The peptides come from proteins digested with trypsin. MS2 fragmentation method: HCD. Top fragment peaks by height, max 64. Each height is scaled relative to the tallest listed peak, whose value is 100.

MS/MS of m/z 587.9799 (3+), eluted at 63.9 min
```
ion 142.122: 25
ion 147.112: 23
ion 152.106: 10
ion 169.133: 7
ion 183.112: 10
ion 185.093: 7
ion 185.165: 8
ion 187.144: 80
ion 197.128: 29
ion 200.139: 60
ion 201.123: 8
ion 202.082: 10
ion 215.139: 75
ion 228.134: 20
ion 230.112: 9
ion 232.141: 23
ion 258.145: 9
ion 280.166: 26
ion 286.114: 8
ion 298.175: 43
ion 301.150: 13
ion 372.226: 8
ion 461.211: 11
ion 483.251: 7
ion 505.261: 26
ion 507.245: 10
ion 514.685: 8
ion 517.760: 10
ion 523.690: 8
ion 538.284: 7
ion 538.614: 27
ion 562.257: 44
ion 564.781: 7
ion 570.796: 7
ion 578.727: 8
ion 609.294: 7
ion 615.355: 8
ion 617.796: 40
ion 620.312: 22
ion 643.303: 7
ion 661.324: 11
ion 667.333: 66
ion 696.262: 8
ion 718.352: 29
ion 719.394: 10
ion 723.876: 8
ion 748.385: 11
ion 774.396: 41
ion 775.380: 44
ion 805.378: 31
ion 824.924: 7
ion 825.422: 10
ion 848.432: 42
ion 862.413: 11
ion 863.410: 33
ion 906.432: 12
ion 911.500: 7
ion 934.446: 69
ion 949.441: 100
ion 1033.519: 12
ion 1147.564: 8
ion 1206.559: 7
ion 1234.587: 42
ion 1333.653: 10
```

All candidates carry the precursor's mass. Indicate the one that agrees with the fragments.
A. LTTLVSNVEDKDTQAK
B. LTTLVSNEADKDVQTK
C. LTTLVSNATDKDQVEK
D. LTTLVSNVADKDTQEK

Best fit: D
Matched b and y fragment ions: 12 for A, 11 for B, 11 for C and 15 for D.

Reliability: confident, 99%
Fragment matches: 147.112 y1 | 187.144 a2 | 197.128 b2-H2O | 202.082 int. SN | 215.139 b2 | 230.112 int. TQ | 258.145 y2-H2O | 298.175 b3-H2O | 301.150 int. VSN | 505.261 y4 | 609.294 y11-NH3 2+ | 617.796 y11 2+ | 667.333 y12 2+ | 723.876 y13 2+ | 748.385 y6 | 774.396 y14 2+ | 824.924 y15 2+ | 825.422 y15 2+ isotope | 863.410 y7 | 934.446 y8 | 1033.519 y9 | 1147.564 y10 | 1234.587 y11 | 1333.653 y12